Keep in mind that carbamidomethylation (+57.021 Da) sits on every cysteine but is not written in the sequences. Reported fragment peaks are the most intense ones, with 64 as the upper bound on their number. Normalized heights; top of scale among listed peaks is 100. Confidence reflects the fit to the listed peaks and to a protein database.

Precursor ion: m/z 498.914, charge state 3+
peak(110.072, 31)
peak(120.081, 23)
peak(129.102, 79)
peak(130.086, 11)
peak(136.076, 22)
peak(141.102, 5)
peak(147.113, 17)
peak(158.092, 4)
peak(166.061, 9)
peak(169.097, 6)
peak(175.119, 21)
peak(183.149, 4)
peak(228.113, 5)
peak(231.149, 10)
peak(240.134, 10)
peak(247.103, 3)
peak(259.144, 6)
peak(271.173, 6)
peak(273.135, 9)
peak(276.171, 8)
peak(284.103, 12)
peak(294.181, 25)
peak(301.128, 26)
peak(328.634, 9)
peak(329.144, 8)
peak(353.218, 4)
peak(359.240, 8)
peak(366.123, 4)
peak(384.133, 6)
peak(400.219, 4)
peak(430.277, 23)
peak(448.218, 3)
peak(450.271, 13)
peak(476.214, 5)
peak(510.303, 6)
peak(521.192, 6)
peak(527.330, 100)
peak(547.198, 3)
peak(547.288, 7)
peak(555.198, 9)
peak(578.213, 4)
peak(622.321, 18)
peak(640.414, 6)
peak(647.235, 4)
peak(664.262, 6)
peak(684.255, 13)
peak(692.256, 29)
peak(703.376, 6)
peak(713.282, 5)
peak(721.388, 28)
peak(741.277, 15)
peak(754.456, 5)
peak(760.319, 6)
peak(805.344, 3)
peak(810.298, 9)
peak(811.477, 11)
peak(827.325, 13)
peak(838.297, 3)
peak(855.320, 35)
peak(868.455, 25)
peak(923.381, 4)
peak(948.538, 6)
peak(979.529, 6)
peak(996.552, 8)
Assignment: YHMDHGNLPAALR
Conf.: 0.99
Monoisotopic mass: 1493.7198 Da; Share of listed intensity explained: 49%; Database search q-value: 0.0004; Measured neutral mass: 1493.720 Da
Peak identities:
- immonium H, 110.072
- immonium Y, 136.076
- internal PA-CO, 141.102
- y(1)-NH3, 158.092
- internal PA, 169.097
- y(1), 175.119
- internal PAA, 240.134
- y(2)-NH3, 271.173
- a(2), 273.135
- b(2), 301.128
- internal LPAA, 353.218
- y(3), 359.240
- internal HMD, 384.133
- y(4), 430.277
- y(5)-NH3, 510.303
- internal HMDH, 521.192
- y(5), 527.330
- b(4), 547.198
- y(6), 640.414
- b(5), 684.255
- a(6), 713.282
- b(6), 741.277
- y(7), 754.456
- y(8), 811.477
- a(7), 827.325
- b(7)-NH3, 838.297
- b(7), 855.320
- y(9), 948.538

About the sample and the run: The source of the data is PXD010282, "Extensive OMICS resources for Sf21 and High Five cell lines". Organisms in this study: Spodoptera frugiperda and Trichoplusia ni. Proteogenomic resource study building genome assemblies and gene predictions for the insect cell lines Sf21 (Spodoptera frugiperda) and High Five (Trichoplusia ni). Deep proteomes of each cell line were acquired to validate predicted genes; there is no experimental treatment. Sample details: strain: Sf21; material: cells; extract: tryptic peptides, high pH reversed-phase prefractionated; method: MaxQuant Andromeda peak list, HCD FTMS. The protease used was trypsin. Fragment m/z values are singly charged equivalents where a charge could be assigned, and as recorded otherwise.